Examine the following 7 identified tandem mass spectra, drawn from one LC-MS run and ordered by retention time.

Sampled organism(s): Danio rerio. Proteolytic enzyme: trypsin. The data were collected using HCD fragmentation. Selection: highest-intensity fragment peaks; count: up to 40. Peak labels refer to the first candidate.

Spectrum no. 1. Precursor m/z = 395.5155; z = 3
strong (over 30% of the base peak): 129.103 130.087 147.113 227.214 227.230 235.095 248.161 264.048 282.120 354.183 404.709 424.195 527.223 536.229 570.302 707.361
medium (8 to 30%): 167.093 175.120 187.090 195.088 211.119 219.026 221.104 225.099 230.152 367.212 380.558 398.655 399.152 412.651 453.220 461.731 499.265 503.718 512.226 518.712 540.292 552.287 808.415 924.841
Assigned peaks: 129.103 (y1-H2O), 130.087 (y1-NH3), 147.113 (y1), 230.152 (y2-H2O), 235.095 (a2), 248.161 (y2), 264.048 (C[+45.9877]N internal), 354.183 (y6++), 367.212 (y3-H2O), 404.709 (y7++), 424.195 (NTHA internal), 453.220 (y8-NH3++), 461.731 (y8++), 499.265 (y4), 527.223 (y9-H2O++), 536.229 (y9++), 552.287 (y5-H2O), 570.302 (y5), 707.361 (y6), 808.415 (y7)
Sequence: LC[+45.9877]NTHANHTK - probable, 90%
Source protein: Myosin-11a isoform X1 (myh11a, A0A8M9QFE6) | Protein positions: 560-569 | Neutral mass: 1183.525 Da

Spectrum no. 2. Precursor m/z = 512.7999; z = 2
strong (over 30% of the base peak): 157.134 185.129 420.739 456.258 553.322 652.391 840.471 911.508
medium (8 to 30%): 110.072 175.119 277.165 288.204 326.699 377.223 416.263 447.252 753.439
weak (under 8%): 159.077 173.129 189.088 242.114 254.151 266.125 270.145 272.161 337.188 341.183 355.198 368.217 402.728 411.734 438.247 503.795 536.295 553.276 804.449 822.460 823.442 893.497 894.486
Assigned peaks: 110.072 (Imm-H), 157.134 (a2), 159.077 (AS internal), 175.119 (y1), 185.129 (b2), 189.088 (ST internal), 254.151 (b3-H2O), 266.125 (HQ internal), 272.161 (b3), 277.165 (y4++), 288.204 (y2), 326.699 (y5++), 355.198 (b4-H2O), 368.217 (y6-H2O++), 377.223 (y6++), 411.734 (y7-H2O++), 416.263 (y3), 420.739 (y7++), 447.252 (y8-H2O++), 456.258 (y8++), 503.795 (prec-H2O++), 536.295 (y4-NH3), 553.322 (y4), 652.391 (y5), 753.439 (y6), 822.460 (y7-H2O), 823.442 (y7-NH3), 840.471 (y7), 893.497 (y8-H2O), 894.486 (y8-NH3), 911.508 (y8)
Sequence: IASTVHQIR - confident, 99%
Calculated mass: 1023.5825 Da | Cleavages seen: 8 of 8 | Neutral mass: 1023.585 Da

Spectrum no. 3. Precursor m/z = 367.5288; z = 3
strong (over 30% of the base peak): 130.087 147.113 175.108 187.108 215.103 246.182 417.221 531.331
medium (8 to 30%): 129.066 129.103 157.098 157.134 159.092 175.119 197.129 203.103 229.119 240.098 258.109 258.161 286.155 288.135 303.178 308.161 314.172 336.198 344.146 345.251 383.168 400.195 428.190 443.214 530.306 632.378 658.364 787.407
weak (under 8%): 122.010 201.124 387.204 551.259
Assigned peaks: 175.119 (y1), 187.108 (a2), 201.124 (VE-CO internal), 215.103 (b2), 229.119 (VE internal), 240.098 (EQ-H2O internal), 258.109 (EQ internal), 286.155 (y2-NH3), 303.178 (y2), 314.172 (b3), 344.146 (DVE internal), 400.195 (y3-NH3), 417.221 (y3), 443.214 (b4), 530.306 (y4), 658.364 (y5), 787.407 (y6)
Sequence: VDVEQINQR - confident, 99%
Calculated mass: 1099.5622 Da | Cleavages seen: 7 of 8 | Source protein: Eukaryotic translation initiation factor 4 gamma 1a isoform X1 (eif4g1a, A0A8M3B020) | Protein positions: 1540-1548 | Neutral mass: 1099.565 Da

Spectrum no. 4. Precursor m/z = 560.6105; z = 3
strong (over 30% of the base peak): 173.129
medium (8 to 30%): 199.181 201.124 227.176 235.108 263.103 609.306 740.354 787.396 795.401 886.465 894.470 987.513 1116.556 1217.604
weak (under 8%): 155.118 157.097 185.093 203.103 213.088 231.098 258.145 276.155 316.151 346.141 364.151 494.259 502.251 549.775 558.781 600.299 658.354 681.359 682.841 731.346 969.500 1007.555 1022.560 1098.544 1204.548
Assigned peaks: 173.129 (a2), 201.124 (b2), 203.103 (y3++), 213.088 (TE-H2O internal), 231.098 (TE internal), 235.108 (DF-CO internal), 258.145 (y2-H2O), 263.103 (DF internal), 276.155 (y2), 316.151 (b3), 346.141 (DFT-H2O internal), 364.151 (DFT internal), 494.259 (y8++), 502.251 (y4), 549.775 (y9-H2O++), 558.781 (y9++), 600.299 (y10-H2O++), 609.306 (y10++), 658.354 (y5), 682.841 (y11++), 731.346 (y12-H2O++), 740.354 (y12++), 787.396 (y6), 886.465 (y7), 969.500 (y8-H2O), 987.513 (y8), 1098.544 (y9-H2O), 1116.556 (y9), 1217.604 (y10)
Sequence: TVDFTETVERPEEK - confident, 99%
Calculated mass: 1678.8050 Da | Cleavages seen: 11 of 13 | Source protein: Protein PRRC2C (prrc2c, A0ACD6B7S9) | Protein positions: 963-976 | Neutral mass: 1678.810 Da

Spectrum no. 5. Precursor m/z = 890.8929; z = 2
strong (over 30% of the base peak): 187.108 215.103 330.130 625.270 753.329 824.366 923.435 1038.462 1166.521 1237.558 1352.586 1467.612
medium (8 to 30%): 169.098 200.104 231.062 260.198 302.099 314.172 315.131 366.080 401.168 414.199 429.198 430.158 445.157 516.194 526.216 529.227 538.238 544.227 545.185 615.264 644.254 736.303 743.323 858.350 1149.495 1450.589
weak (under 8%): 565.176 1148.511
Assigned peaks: 187.108 (a2), 200.104 (AQ internal), 215.103 (b2), 231.062 (DD internal), 260.198 (y2), 302.099 (DDA internal), 314.172 (b3), 315.131 (DAQ internal), 330.130 (DVD internal), 366.080 (SC[+45.9877]E internal), 401.168 (VDDA internal), 414.199 (AQDV internal), 429.198 (b4), 430.158 (DDAQ internal), 445.157 (DVDD internal), 526.216 (b5-H2O), 538.238 (y4), 544.227 (b5), 615.264 (b6), 625.270 (y5), 736.303 (y6-NH3), 743.323 (b7), 753.329 (y6), 824.366 (y7), 858.350 (b8), 923.435 (y8), 1038.462 (y9), 1148.511 (y10-H2O), 1149.495 (y10-NH3), 1166.521 (y10), 1237.558 (y11), 1352.586 (y12), 1450.589 (y13-NH3), 1467.612 (y13)
Sequence: VDVDDAQDVAQSC[+45.9877]EIK - probable, 90%
Source protein: Thioredoxin (txna, Q7ZUI4) | Protein positions: 59-74 | Neutral mass: 1779.771 Da

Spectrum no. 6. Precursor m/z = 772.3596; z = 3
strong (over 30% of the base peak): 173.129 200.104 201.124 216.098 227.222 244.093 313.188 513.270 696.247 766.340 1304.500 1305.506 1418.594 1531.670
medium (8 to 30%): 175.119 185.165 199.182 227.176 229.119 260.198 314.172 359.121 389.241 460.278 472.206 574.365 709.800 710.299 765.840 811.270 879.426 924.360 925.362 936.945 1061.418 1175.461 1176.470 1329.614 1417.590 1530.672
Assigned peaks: 173.129 (a2), 175.119 (y1), 201.124 (b2), 359.121 (NED internal), 472.206 (NEDL internal), 696.247 (y6), 765.840 (y13++), 811.270 (y7), 924.360 (y8), 925.362 (y8 isotope), 1061.418 (y9), 1175.461 (y10), 1176.470 (y10 isotope), 1304.500 (y11), 1305.506 (y11 isotope), 1417.590 (y12), 1418.594 (y12 isotope), 1530.672 (y13)
Sequence: VTNEDLILIENHLDAEC[+45.9877]GDR - probable, 90%
Source protein: Large ribosomal subunit protein bL21m (mrpl21, Q05AN2) | Protein positions: 111-130 | Neutral mass: 2314.057 Da

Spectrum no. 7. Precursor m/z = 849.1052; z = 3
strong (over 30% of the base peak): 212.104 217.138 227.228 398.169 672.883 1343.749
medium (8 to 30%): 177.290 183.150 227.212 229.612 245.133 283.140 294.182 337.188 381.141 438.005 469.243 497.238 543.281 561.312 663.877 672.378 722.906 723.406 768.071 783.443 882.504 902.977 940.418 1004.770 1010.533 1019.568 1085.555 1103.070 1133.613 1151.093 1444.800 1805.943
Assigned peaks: 217.138 (a2), 245.133 (b2), 283.140 (PNA internal), 294.182 (y2), 398.169 (PNAD internal), 497.238 (PNADV internal), 561.312 (PLNHV internal), 672.378 (y11++), 672.883 (y11++ isotope), 722.906 (y12++), 723.406 (y12++ isotope), 783.443 (y6), 882.504 (y7), 902.977 (y15++), 1019.568 (y8), 1133.613 (y9), 1151.093 (y20++), 1343.749 (y11), 1444.800 (y12)
Sequence: IMPNADVSSWTPLNHVTQLFFK - probable, 90%
Calculated mass: 2544.2835 Da | Cleavages seen: 9 of 21 | Neutral mass: 2544.294 Da